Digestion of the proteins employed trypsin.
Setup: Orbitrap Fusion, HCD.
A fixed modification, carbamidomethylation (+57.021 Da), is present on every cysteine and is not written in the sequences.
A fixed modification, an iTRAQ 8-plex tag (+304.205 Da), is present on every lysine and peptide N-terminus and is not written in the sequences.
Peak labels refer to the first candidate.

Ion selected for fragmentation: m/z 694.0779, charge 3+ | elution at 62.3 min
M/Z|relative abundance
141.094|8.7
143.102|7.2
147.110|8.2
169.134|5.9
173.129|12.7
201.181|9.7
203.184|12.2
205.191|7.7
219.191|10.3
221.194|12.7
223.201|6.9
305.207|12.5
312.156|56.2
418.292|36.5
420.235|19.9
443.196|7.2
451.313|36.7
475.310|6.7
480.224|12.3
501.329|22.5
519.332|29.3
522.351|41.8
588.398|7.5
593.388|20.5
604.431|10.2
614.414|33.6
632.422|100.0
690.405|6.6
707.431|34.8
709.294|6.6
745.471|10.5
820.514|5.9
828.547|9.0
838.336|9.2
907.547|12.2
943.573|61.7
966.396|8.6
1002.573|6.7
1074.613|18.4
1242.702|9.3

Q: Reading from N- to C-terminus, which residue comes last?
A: That is lysine (K).

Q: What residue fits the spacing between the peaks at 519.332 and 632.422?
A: It works out to 113.090, which fits leucine or isoleucine (L/I) (residue mass 113.084).

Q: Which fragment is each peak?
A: int. PVD (312.156), b1 (418.292), int. PVDM (443.196), y1 (451.313), b2-H2O (501.329), b2 (519.332), y2 (522.351), y3 (593.388), a3 (604.431), b3-H2O (614.414), b3 (632.422), y4-NH3 (690.405), y4 (707.431), y5 (820.514), b5 (828.547), y6 (907.547), b6 (943.573), b7 (1074.613), b9-H2O (1242.702)

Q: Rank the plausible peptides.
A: ITIPVDMVSINAAK
Estimated probability: 0.99

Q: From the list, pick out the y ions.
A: y1, y2, y3, y4, y5 and y6.

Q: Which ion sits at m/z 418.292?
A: m/z 418.292 corresponds to b1, i.e. the first residue (I), charge 1+.

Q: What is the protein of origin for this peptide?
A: Nebulin isoform 3 (A0A481BBQ7), residues 3786 to 3799; the same sequence is also encoded elsewhere (other genes: 50).